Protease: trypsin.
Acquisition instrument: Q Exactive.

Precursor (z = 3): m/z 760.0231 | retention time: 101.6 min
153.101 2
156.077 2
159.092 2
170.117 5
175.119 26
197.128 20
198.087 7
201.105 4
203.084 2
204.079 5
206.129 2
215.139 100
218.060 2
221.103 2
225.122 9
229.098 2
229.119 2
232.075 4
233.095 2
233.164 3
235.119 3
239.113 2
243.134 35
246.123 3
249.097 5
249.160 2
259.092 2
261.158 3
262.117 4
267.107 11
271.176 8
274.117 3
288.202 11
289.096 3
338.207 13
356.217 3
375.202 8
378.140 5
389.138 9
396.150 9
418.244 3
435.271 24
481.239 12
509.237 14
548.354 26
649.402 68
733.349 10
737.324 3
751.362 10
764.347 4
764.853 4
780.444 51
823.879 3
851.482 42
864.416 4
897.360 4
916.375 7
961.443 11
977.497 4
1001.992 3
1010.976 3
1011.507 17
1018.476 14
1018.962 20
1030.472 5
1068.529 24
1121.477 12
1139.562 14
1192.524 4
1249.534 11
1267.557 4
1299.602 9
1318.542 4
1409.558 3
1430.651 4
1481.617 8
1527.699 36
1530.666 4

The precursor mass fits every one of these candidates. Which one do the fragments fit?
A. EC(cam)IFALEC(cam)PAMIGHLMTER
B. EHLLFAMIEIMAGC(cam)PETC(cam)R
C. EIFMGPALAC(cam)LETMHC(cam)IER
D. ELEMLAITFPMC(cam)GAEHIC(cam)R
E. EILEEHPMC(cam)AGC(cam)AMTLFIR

Answer: E, EILEEHPMC(cam)AGC(cam)AMTLFIR. Match counts for b and y ions: 1 for A, 2 for B, 3 for C, 3 for D and 19 for E.

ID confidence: very strong
Peaks accounted for: 175.119 (y1), 201.105 (int. PM-CO), 203.084 (int. AM), 204.079 (int. C(cam)A-CO), 215.139 (a2), 218.060 (int. GC(cam)), 225.122 (b2-H2O), 229.098 (int. PM), 232.075 (int. C(cam)A), 233.095 (int. MT), 233.164 (int. LF-CO), 235.119 (int. HP), 239.113 (int. EH-CO), 243.134 (b2), 249.097 (int. EH-H2O), 259.092 (int. EE), 261.158 (int. LF), 267.107 (int. EH), 271.176 (y2-NH3), 288.202 (y2), 289.096 (int. C(cam)AG), 338.207 (b3-H2O), 356.217 (b3), 378.140 (int. EEH-H2O), 396.150 (int. EEH), 418.244 (y3-NH3), 435.271 (y3), 509.237 (int. LEEH), 548.354 (y4), 649.402 (y5), 733.349 (b6-H2O), 751.362 (b6), 764.347 (y13++), 764.853 (y13++ 13C), 780.444 (y6), 823.879 (y14-H2O++), 851.482 (y7), 961.443 (b8-H2O), 1011.507 (y8), 1018.476 (y17++), 1068.529 (y9), 1121.477 (b9-H2O), 1139.562 (y10), 1192.524 (b10-H2O), 1249.534 (b11-H2O), 1267.557 (b11), 1299.602 (y11), 1409.558 (b12-H2O), 1430.651 (y12), 1527.699 (y13)